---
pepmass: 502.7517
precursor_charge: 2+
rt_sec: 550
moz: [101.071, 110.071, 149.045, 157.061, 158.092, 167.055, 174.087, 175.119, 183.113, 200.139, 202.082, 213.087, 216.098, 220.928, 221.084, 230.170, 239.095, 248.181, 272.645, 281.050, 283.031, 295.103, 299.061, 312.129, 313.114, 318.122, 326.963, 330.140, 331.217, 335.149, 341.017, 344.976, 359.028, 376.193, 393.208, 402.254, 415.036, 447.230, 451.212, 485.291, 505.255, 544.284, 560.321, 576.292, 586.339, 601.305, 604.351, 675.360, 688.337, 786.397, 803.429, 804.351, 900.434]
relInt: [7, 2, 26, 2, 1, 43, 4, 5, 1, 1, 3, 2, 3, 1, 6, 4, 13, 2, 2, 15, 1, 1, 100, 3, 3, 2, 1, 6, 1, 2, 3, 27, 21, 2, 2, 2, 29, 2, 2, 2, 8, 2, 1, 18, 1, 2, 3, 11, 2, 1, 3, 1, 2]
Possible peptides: {"NSQVAGLC(+57.02)R": "almost certain"}
Formula: C39H69N15O14S | Theoretical neutral mass: 1003.4869 Da | Bonds covered: 6 of 8 | From protein: 2-isopropylmalate synthase (leuA, A0A6P1ZK87) | Species: Oceanidesulfovibrio marinus | Stretches of unproven order: N1-S2, G6-L7
Explained peaks:
Q immonium	101.07
y1-NH3	158.09
a2	174.09
y1	175.12
b2	202.08
b3-H2O	312.13
b3-NH3	313.11
y2-NH3	318.12
b3	330.14
y2	335.15
y4	505.26
y5	576.29
y6	675.36
y7-NH3	786.40

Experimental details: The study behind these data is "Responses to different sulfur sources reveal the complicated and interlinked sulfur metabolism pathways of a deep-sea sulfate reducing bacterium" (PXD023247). Biological source: Oceanidesulfovibrio marinus. Recorded for this sample: run type: fraction series; strain: CS1; material: cells. The peptides result from digestion with trypsin. Spectra were acquired by HCD fragmentation; the instrument was Q Exactive Plus.